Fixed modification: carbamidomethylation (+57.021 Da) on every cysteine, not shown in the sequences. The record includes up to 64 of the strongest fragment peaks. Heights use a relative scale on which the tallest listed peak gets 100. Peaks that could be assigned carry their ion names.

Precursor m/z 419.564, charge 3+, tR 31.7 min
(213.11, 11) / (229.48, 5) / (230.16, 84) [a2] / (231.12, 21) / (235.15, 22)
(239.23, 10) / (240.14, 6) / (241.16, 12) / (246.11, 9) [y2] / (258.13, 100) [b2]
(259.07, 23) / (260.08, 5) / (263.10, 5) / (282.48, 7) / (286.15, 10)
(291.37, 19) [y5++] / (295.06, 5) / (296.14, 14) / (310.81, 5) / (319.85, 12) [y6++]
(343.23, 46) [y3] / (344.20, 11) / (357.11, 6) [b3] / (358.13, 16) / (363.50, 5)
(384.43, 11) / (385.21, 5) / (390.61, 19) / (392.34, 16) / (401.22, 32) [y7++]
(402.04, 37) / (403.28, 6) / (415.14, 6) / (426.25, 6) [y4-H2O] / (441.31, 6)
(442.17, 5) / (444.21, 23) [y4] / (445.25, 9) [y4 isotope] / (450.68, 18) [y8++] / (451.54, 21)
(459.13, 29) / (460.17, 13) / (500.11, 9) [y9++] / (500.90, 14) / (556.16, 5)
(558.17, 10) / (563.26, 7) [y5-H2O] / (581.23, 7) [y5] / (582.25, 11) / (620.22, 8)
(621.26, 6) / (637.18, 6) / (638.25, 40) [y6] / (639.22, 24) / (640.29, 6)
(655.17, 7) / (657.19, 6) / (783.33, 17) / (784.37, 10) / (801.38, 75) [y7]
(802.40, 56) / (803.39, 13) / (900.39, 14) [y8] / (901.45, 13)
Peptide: AWVVYGHTPVK
Estimated confidence: near certain, 99%
Mods: none
Intensity explained: 47%
Protein: Bis(5'-nucleosyl)-tetraphosphatase PrpE [asymmetrical] (prpE, O31614)
Residues: 186-196
Protein's organism: Bacillus subtilis
Residues the ladder does not order: A1-W2, V10-K11

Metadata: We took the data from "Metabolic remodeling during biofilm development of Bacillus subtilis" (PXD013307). The sample material stems from Bacillus subtilis subsp. subtilis NCIB 3610 = ATCC 6051 = DSM 10. Sample conditions: strain: NCIB 3610; material: pellicle biofilm cells; time: 28 h. The proteins were cleaved with trypsin. The technique used to fragment the peptides was HCD. Fragments were measured at unit resolution, so match them within 0.5 m/z.